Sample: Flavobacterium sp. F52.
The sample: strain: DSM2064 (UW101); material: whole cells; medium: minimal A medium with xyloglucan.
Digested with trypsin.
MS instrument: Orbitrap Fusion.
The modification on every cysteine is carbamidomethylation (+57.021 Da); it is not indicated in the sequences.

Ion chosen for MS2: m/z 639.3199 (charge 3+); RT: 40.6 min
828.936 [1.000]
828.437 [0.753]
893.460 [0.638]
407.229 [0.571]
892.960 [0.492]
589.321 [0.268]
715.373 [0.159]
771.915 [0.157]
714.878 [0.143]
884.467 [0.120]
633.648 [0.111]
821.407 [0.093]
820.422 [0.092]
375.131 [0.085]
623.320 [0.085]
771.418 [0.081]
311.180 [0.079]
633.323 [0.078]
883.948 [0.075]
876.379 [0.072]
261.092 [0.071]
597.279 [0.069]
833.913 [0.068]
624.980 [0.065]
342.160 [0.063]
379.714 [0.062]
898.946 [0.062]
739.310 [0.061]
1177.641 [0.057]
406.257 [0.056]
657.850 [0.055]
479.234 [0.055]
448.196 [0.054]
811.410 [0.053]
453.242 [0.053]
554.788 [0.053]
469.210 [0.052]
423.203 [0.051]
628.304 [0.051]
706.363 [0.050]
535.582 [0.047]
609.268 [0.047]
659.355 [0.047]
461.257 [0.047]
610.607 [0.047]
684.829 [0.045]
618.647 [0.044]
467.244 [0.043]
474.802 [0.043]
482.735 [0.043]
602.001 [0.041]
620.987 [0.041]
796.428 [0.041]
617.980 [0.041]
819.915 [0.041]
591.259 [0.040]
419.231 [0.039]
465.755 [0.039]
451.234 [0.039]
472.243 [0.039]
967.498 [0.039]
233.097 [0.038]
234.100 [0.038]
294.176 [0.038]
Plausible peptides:
1. MENINHPLFNWIPYK, 0.99
Calculated monoisotopic mass: 1914.9451 Da
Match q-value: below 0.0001
Annotated peaks: 407.229 [y3] | 820.422 [y6] | 967.498 [y7] | 1177.641 [y9] | 589.321 [y9 2+] | 657.850 [y10 2+] | 714.878 [y11 2+] | 771.418 [y12 2+] | 828.437 [y13 2+] | 892.960 [y14 2+] | 261.092 [b2] | 375.131 [b3] | 739.310 [b6] | 706.363 [y11-NH3 2+] | 819.915 [y13-NH3 2+] | 883.948 [y14-H2O 2+] | 597.279 [b10-NH3 2+] | 233.097 [a2] | 633.323 [parent-H2O 3+] | 633.648 [parent-NH3 3+] | 448.196 [internal-FNW] | 479.234 [internal-NINH] | 715.373 [y11 2+ isotope] | 828.936 [y13 2+ isotope] | 893.460 [y14 2+ isotope]